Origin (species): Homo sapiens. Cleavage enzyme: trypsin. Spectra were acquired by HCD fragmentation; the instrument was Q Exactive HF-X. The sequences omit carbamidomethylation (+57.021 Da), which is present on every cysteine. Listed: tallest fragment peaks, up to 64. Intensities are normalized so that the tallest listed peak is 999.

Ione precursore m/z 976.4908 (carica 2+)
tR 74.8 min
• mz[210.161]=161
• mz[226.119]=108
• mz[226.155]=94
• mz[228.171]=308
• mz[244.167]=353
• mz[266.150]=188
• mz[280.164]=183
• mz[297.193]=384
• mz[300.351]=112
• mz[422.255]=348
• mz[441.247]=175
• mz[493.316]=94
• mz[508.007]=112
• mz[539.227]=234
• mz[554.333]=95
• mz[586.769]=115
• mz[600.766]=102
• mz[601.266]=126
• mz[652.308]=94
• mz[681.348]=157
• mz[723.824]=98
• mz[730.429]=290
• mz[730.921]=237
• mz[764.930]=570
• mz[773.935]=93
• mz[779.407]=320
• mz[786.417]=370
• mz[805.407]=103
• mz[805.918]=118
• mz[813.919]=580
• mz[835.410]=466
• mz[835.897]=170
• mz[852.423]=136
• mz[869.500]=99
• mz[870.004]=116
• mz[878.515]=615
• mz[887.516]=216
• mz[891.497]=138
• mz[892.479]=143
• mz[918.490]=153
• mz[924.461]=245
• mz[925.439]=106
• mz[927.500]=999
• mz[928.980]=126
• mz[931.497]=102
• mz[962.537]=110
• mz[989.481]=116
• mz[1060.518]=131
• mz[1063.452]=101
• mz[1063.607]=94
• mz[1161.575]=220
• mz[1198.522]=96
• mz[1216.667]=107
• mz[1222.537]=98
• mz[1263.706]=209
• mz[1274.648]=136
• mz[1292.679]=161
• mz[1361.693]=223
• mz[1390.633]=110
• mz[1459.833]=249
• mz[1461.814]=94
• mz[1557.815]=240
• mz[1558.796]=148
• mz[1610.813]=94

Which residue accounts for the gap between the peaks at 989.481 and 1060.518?
The step is 71.037; alanine (A) has residue mass 71.037 and matches it.

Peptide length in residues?
The peptide is 18 residues long.

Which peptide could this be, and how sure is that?
* VKS(ph)PVSLTAHSLIGAS(ph)PK (0.99)

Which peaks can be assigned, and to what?
* 210.161 = b2-H2O
* 226.155 = y2-H2O
* 228.171 = b2
* 244.167 = y2
* 297.193 = b3-H3PO4
* 441.247 = y5-H3PO4
* 493.316 = b5-H3PO4
* 539.227 = y5
* 554.333 = y6-H3PO4
* 652.308 = y6
* 681.348 = y13(2+)
* 730.429 = y15-H3PO4(2+)
* 779.407 = y15(2+)
* 805.918 = b16-H3PO4(2+)
* 813.919 = y16-H3PO4(2+)
* 835.410 = y8-NH3
* 852.423 = y8
* 891.497 = y9-H3PO4
* 927.500 = p-H3PO4(2+)
* 962.537 = y10-H3PO4
* 989.481 = y9
* 1060.518 = y10
* 1063.607 = y11-H3PO4
* 1161.575 = y11
* 1263.706 = y13-H3PO4
* 1274.648 = y12
* 1361.693 = y13
* 1459.833 = y15-H3PO4
* 1557.815 = y15
* 1610.813 = b16-H3PO4